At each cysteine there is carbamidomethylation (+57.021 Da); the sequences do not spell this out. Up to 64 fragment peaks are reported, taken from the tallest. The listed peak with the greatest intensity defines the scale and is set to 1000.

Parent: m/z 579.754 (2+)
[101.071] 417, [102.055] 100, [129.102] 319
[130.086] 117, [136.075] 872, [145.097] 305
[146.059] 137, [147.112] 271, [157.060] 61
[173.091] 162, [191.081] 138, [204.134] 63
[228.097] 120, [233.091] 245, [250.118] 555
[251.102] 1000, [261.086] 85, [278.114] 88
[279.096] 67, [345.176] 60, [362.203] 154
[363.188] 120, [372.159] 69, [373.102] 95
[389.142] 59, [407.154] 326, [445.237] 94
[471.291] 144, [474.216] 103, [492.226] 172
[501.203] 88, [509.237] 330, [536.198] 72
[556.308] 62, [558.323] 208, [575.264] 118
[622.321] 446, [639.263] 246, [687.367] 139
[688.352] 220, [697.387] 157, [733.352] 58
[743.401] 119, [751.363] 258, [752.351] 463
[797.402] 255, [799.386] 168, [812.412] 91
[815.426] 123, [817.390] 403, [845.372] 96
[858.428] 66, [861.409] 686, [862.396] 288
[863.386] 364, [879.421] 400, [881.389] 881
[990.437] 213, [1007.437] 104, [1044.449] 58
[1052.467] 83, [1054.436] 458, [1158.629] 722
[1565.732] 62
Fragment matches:
147.112,y1
363.188,y3
492.226,y4
639.263,y5
752.351,y6
881.389,y7
1044.449,y8
278.114,b2
407.154,b3
129.102,y1-18
130.086,y1-17
345.176,y3-18
474.216,y4-18
575.264,y5-64
688.352,y6-64
817.390,y7-64
863.386,y7-18
261.086,b2-17
389.142,b3-18
250.118,a2
102.055,imm(E)
136.075,imm(Y)
Possible sequences:
#1 NYELM[+15.9949]ESEK - 99%
Mods: oxidation on M5; Monoisotopic mass: 1157.4911 Da; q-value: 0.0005; Protein's organism: Homo sapiens

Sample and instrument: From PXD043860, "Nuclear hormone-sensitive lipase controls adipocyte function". The sample originates from Homo sapiens. Cleaved with trypsin. Instrument used: Q Exactive. Fragment peaks have been charge-reduced to 1+ wherever their charge could be determined.